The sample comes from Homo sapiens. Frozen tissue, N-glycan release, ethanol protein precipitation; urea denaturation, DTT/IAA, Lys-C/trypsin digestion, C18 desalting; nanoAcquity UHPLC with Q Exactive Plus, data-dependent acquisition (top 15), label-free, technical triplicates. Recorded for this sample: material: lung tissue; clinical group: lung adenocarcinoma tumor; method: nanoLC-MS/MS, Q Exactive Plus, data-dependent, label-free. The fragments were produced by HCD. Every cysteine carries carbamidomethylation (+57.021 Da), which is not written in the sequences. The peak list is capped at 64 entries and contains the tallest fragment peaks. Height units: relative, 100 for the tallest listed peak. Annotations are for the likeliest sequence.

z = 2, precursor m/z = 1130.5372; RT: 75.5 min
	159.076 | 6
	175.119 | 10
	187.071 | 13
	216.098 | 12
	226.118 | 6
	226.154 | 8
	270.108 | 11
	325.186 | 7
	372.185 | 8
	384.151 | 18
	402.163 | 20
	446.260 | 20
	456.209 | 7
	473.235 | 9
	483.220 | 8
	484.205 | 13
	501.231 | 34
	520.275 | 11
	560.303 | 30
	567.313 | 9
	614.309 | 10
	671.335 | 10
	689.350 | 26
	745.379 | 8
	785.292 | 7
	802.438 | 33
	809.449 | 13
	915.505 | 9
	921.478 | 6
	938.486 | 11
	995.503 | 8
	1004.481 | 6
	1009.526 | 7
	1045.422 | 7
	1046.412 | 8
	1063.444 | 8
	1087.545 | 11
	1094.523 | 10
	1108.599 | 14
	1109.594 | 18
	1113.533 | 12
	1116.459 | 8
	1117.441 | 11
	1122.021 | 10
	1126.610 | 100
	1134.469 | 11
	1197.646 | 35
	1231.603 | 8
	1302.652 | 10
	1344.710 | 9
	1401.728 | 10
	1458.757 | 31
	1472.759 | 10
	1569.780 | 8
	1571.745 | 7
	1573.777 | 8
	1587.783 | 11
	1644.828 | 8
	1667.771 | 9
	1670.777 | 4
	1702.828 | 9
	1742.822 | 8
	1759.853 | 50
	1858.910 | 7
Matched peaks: a2+ 159.076, b2+ 187.071, TN internal 216.098, b3-H2O+ 270.108, PNI internal 325.186, ENK internal 372.185, b4-H2O+ 384.151, b4+ 402.163, y4+ 446.260, a5+ 473.235, b5-H2O+ 483.220, b5-NH3+ 484.205, b5+ 501.231, y5+ 560.303, PNILE internal 567.313, y6-H2O+ 671.335, y6+ 689.350, b8-NH3+ 785.292, y7+ 802.438, y8+ 915.505, b11-H2O+ 1045.422, b11-NH3+ 1046.412, b11+ 1063.444, y10-H2O+ 1108.599, y10-NH3+ 1109.594, b12-H2O+ 1116.459, b12-NH3+ 1117.441, parent-NH3++ 1122.021, y10+ 1126.610, b12+ 1134.469, y11+ 1197.646, y12+ 1344.710, y13+ 1401.728, y14+ 1458.757, y15-H2O+ 1569.780, b16+ 1571.745, y15+ 1587.783, y16+ 1702.828, y17-NH3+ 1742.822, y17+ 1759.853, y18+ 1858.910
Sequences that fit:
1. DATNVGDEGGFAPNILENKEGL, near certain
Elemental formula: C96H150N26O37; Monoisotopic mass: 2259.0655 Da; Explained intensity: 77%; Bonds covered: 15 of 21; Source protein: Alpha-enolase (ENO1, P06733); Protein positions: 203-224; Residues the ladder does not order: D1-A2, T3-N4, P13-N14, K19-L22